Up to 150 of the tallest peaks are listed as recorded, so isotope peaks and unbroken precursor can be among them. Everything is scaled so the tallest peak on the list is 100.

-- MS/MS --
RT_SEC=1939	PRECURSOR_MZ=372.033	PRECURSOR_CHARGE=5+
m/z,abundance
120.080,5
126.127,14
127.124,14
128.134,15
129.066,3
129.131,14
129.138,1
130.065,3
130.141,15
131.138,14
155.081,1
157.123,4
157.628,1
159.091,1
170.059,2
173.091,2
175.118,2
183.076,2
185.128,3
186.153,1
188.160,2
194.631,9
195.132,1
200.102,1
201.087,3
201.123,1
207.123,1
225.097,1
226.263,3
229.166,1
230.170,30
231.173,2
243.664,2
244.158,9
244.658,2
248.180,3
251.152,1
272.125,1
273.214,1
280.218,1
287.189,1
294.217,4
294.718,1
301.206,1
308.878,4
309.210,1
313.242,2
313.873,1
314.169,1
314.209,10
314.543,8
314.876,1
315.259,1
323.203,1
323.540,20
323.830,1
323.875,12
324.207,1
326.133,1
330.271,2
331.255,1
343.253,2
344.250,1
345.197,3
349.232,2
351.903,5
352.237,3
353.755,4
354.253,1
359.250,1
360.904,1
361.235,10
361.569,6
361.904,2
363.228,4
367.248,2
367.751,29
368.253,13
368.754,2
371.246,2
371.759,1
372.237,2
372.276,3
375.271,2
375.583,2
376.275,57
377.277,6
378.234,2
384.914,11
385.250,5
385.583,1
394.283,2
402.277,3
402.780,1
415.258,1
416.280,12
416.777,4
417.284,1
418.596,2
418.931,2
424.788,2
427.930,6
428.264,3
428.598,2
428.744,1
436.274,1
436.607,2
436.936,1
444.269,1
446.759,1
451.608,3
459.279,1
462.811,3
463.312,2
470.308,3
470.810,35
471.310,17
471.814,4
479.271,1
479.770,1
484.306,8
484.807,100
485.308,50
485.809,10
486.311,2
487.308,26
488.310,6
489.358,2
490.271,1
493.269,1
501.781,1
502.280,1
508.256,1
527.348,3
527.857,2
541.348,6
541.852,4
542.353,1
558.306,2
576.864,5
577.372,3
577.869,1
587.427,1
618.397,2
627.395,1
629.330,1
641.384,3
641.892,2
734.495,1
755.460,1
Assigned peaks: F immonium (120.080) | tag reporter (126.127) | tag reporter (127.124) | tag reporter (128.134) | tag reporter (129.131) | tag reporter (129.138) | tag reporter (130.141) | tag reporter (131.138) | internal AE-CO (173.091) | internal AE-H2O (183.076) | internal LA (185.128) | internal AQ (200.102) | internal AE (201.087) | tag ion (230.170) | tag ion iso1 (231.173) | y(2)-NH3++ (244.158) | y(2)-NH3++ iso1 (244.658) | internal HL (251.152) | internal AEA (272.125) | b(1)++ (294.217) | b(1)++ iso1 (294.718) | internal LAE (314.169) | b(4)+++ (323.540) | b(4)+++ iso1 (323.875) | b(4)+++ iso2 (324.207) | y(1)-NH3 (359.250) | b(5)+++ (361.235) | b(5)+++ iso1 (361.569) | b(5)+++ iso2 (361.904) | b(2)++ (367.751) | b(2)++ iso1 (368.253) | b(2)++ iso2 (368.754) | y(1) (376.275) | y(1) iso1 (377.277) | b(6)+++ (384.914) | b(6)+++ iso1 (385.250) | b(6)+++ iso2 (385.583) | b(3)++ (416.280) | b(3)++ iso1 (416.777) | b(7)+++ (427.930) | b(7)+++ iso1 (428.264) | b(7)+++ iso2 (428.598) | b(8)+++ (451.608) | b(4)++ (484.807) | b(4)++ iso1 (485.308) | b(4)++ iso2 (485.809) | b(4)++ iso3 (486.311) | y(2)-NH3 (487.308) | y(2)-NH3 iso1 (488.310) | b(5)++ (541.348) | b(5)++ iso1 (541.852) | b(5)++ iso2 (542.353) | b(6)++ (576.864) | b(1) (587.427) | b(7)++ (641.384) | b(2) (734.495)
Shortlist:
#1 [TMT6plex]-K[TMT6plex]FPHLAEAQK[TMT6plex], near certain, 99%
PTMs: a TMT 6/10/11-plex tag on the N-terminus, a TMT 6/10/11-plex tag on K1 and a TMT 6/10/11-plex tag on K10; Theoretical neutral mass: 1855.1288 Da; Share of listed intensity explained: 70%; Cleavages seen: 9 of 9; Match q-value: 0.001; Protein: Large ribosomal subunit protein uL29m (MRPL47, Q9HD33); Residues: 237-246; Neutral mass: 1855.129 Da

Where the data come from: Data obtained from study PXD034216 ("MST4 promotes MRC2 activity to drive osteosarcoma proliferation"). Taxon: Homo sapiens. Conditions of this sample: strain: SaOS-2; material: osteosarcoma cells; tmt mix: MST4 overexpression and empty vector control, three replicates each. The peptides result from digestion with trypsin. Fragmentation was carried out by HCD, with Orbitrap Fusion as the instrument.